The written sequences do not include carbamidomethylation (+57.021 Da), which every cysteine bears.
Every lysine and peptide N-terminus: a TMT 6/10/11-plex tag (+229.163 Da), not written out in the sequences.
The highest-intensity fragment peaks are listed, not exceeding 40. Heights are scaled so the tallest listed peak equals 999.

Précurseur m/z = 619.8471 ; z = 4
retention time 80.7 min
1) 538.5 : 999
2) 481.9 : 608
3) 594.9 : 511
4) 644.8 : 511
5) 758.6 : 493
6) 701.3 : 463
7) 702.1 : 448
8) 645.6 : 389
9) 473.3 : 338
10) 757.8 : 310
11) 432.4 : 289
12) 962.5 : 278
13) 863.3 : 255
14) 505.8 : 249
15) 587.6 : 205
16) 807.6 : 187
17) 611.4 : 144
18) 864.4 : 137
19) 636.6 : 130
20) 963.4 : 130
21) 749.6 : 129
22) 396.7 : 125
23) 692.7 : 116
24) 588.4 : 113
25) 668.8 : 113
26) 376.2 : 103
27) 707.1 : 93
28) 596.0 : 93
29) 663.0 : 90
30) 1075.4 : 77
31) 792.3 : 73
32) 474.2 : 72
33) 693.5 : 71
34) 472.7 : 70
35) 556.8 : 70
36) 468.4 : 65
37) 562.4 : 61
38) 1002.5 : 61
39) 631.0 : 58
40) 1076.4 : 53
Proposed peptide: FDDNAAVIINDDKNPK
Certainty: secure
PTMs: only the fixed ones; Calculated mass: 2475.3578 Da; Intensity explained: 69%; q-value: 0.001; Protein match: Large ribosomal subunit protein uL14c (rpl14, B1X4Z8); Residues: 78-93; Neutral mass: 2475.359 Da; Residues the ladder does not order: F1-A5, N10-K13
Identified fragments: 376.2 is y1+, 473.3 is y2+, 587.6 is y3+, 644.8 is y7++, 701.3 is y8++, 505.8 is y9+++, 807.6 is y10++, 562.4 is y11+++, 792.3 is b5+, 396.7 is b5++, 863.3 is b6+, 432.4 is b6++, 962.5 is b7+, 481.9 is b7++, 1075.4 is b8+, 538.5 is b8++, 594.9 is b9++, 1002.5 is b14++, 757.8 is y9++ or b12-H2O++, 864.4 is b6+ isotope, 963.4 is b7+ isotope, 1076.4 is b8+ isotope

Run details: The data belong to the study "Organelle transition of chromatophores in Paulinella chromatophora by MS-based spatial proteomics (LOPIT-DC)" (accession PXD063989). In terms of species, the sample is from Paulinella chromatophora. Recorded for this sample: material: cells; channels: 10 differential centrifugation fractions plus whole cell lysate. The digestion used trypsin. Spectra were recorded on Orbitrap Fusion Lumos using CID fragmentation. Expect fragment mass errors of up to 0.5 m/z.